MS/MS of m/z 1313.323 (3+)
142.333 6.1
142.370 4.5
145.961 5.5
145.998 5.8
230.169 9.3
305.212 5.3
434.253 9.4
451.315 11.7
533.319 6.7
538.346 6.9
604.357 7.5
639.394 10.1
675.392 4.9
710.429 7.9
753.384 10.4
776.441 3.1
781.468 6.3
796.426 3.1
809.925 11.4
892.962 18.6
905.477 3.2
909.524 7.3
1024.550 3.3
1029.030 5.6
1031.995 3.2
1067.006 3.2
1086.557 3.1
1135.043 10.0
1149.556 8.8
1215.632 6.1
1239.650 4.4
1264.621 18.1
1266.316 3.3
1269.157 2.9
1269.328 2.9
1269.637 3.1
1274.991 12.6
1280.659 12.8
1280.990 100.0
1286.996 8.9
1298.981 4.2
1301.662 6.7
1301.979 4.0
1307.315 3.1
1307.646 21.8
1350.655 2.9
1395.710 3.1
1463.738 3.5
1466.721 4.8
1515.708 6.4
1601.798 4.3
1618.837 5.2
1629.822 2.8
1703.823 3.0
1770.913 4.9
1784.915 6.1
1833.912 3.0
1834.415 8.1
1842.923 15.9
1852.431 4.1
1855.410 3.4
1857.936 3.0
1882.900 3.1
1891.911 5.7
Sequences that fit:
1. (tmtpro)-EVAATEEDVTRLPS(ph)PTSPFSSLSQDQAATSK(tmtpro) (99%)
PTMs: a TMTpro tag on the N-terminus, phosphorylation on S14 and a TMTpro tag on K31
Chemical formula: C153[13C]14H272N39[15N]4O63P
Monoisotopic mass: 3936.9491 Da
Source protein: LIM domain only protein 7 (LMO7, Q8WWI1)
Fragment ions:
451.315,y1
538.346,y2
639.394,y3
710.429,y4
781.468,y5
909.524,y6
1024.550,y7
1239.650,y9
1770.913,y14
1857.936,y15
434.253,b1
533.319,b2
604.357,b3
675.392,b4
776.441,b5
905.477,b6
1149.556,b8
753.384,b11++
1618.837,b12
809.925,b12++
1882.900,b14
1784.915,b14-H3PO4
892.962,b14-H3PO4++
1031.995,b16-H2O++
1280.659,p-H3PO4+++
1307.315,p-H2O+++
1307.646,p-NH3+++
305.212,cleaved tag

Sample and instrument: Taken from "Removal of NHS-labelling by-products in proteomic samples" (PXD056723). The study's record names Homo sapiens and Bos taurus. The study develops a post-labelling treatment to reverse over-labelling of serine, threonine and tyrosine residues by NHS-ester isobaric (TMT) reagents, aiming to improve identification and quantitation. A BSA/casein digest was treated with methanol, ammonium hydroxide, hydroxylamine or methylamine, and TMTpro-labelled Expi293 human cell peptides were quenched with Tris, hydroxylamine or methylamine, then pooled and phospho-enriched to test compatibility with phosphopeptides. Sample conditions: strain: Expi293; material: cell line tryptic peptides; treatment: pooled quench conditions; extract: phosphopeptide enriched (Zr IMAC); pooled channels: Tris, hydroxylamine, methylamine quench. Proteins were proteolysed with trypsin. Instrument: Orbitrap Ascend, HCD.